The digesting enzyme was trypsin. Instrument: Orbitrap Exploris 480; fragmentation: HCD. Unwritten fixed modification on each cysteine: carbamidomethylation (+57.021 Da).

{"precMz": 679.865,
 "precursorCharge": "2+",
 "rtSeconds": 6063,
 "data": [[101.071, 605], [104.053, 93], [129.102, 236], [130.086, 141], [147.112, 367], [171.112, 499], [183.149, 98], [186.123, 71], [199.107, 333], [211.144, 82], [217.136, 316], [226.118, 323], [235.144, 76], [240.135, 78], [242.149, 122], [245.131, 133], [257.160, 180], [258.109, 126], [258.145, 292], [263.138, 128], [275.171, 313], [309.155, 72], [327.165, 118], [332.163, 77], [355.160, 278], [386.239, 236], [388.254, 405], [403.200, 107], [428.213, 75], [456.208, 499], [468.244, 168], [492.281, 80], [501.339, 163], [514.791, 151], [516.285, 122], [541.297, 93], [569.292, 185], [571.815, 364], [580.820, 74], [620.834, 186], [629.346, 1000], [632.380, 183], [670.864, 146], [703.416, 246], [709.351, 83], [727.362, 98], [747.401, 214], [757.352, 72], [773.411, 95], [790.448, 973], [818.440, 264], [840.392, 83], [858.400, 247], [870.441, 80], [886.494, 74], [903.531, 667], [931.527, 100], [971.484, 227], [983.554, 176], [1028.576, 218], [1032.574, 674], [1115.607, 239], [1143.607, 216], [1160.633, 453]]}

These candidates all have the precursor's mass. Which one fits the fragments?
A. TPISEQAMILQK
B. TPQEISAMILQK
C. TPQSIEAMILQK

Choose B, TPQEISAMILQK. Count the b and y ions that match: 13 for A, 19 for B and 15 for C.

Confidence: secure, 99%
Annotated peaks:
m/z 101.07: immonium Q
m/z 104.05: immonium M
m/z 129.10: y1-H2O
m/z 130.09: y1-NH3
m/z 147.11: y1
m/z 171.11: a2
m/z 199.11: b2
m/z 217.14: int MI-CO
m/z 226.12: int PQ
m/z 242.15: int LQ
m/z 245.13: int MI
m/z 257.16: y2-H2O
m/z 258.11: int QE
m/z 258.15: y2-NH3
m/z 275.17: y2
m/z 309.16: b3-H2O
m/z 327.17: b3
m/z 355.16: int PQE
m/z 388.25: y3
m/z 403.20: int ISAM
m/z 428.21: a4
m/z 456.21: b4
m/z 468.24: int PQEI
m/z 501.34: y4
m/z 541.30: a5
m/z 569.29: b5
m/z 571.82: y10-H2O(2+)
m/z 580.82: y10(2+)
m/z 620.83: y11-NH3(2+)
m/z 629.35: y11(2+)
m/z 632.38: y5
m/z 670.86: precursor-H2O(2+)
m/z 703.42: y6
m/z 709.35: b7-H2O
m/z 727.36: b7
m/z 790.45: y7
m/z 840.39: b8-H2O
m/z 858.40: b8
m/z 903.53: y8
m/z 971.48: b9
m/z 1032.57: y9
m/z 1143.61: y10-NH3
m/z 1160.63: y10